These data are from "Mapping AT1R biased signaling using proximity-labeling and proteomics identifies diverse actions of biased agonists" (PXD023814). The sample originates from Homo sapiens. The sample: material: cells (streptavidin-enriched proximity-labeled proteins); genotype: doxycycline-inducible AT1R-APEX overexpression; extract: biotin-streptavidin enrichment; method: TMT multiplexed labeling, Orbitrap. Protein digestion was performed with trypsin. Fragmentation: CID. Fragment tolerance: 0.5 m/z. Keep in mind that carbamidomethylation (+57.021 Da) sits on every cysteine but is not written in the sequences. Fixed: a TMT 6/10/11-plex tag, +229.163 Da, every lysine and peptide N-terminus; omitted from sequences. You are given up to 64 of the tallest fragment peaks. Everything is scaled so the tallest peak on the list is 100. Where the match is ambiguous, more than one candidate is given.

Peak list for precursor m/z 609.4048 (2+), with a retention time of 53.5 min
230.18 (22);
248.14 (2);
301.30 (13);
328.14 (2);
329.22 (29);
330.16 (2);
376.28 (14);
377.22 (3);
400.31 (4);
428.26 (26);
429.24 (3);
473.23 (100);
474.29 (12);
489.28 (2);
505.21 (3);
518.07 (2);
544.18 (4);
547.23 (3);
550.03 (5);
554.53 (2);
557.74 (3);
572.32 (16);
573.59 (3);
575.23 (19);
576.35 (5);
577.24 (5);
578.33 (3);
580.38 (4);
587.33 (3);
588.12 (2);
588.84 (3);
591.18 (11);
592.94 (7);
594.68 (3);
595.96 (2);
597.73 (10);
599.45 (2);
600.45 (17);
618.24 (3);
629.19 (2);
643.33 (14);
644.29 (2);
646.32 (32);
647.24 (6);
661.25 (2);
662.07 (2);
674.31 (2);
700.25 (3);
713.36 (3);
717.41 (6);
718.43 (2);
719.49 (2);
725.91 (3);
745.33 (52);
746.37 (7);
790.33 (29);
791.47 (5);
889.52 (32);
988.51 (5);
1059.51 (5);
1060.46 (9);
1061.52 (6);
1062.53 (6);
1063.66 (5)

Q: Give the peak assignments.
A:
| m/z | ion |
|---|---|
| 301.30 | a1 |
| 329.22 | b1 |
| 376.28 | y1 |
| 377.22 | y1 M+1 |
| 400.31 | a2 |
| 428.26 | b2 |
| 429.24 | b2 M+1 |
| 473.23 | y2 |
| 474.29 | y2 M+1 |
| 547.23 | a3 |
| 572.32 | y3 |
| 575.23 | b3 |
| 576.35 | b3 M+1 |
| 600.45 | p-H2O(2+) |
| 643.33 | y4 |
| 644.29 | y4 M+1 |
| 646.32 | b4 |
| 647.24 | b4 M+1 |
| 717.41 | a5 |
| 745.33 | b5 |
| 746.37 | b5 M+1 |
| 790.33 | y5 |
| 791.47 | y5 M+1 |
| 889.52 | y6 |

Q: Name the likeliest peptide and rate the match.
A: VVFAVPK
Confidence in the match: 99%

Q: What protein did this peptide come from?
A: Membrane-associated guanylate kinase, WW and PDZ domain-containing protein 1 (MAGI1, Q96QZ7), residues 925 to 931.

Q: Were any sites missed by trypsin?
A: None.

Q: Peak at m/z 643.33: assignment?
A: The signal at m/z 643.33 is annotated y4: the last 4 residues (AVPK), charge 1+.